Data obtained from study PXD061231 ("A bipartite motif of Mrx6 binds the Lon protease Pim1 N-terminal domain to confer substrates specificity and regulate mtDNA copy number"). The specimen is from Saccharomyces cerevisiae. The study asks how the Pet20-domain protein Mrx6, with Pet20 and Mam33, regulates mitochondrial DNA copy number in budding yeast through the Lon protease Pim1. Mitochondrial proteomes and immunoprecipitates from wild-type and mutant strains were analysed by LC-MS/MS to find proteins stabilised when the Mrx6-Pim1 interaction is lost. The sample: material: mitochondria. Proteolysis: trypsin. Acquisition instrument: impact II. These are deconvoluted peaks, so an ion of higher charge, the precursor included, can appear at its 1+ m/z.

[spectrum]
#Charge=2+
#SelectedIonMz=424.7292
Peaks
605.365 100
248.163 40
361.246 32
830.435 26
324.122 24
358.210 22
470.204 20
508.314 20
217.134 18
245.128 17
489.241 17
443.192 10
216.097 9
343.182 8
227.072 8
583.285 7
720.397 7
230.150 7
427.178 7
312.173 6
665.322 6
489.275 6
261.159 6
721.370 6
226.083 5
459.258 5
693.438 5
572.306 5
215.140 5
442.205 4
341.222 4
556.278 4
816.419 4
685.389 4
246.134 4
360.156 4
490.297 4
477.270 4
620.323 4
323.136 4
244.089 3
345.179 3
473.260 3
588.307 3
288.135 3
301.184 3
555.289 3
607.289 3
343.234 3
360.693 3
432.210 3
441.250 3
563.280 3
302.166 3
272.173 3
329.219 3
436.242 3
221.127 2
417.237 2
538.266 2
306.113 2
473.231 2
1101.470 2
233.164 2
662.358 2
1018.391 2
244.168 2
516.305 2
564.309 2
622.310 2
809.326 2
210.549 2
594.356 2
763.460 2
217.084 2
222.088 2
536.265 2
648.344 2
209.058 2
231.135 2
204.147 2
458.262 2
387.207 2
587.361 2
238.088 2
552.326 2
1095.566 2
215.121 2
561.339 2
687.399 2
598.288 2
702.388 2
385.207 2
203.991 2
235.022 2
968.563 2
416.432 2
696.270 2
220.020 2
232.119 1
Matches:
- QDPFLTK, probability 0.98
Modified residues: none
Elemental formula: C39H61N9O12
Calculated mass: 847.4440 Da
Error: -0.1 ppm
Bond coverage: 5 of 6
Protein's organism: Saccharomyces cerevisiae
Interpreted peaks:
y2+	248.16
y3+	361.25
y4+	508.31
y5+	605.37
y6+	720.40
y6++	360.69
b2+	244.09
y2-H2O+	230.15
y2-NH3+	231.14
y3-H2O+	343.23
y4-H2O+	490.30
y5-H2O+	587.36
y6-H2O+	702.39
b2-H2O+	226.08
b3-H2O+	323.14
b3-NH3+	324.12
b4-H2O+	470.20
b5-H2O+	583.29
a2+	216.10
internal LT	215.14
internal PF-CO	217.13
internal FL-CO	233.16
internal PF	245.13
internal FL	261.16
internal DPF	360.16
internal PFLT	459.26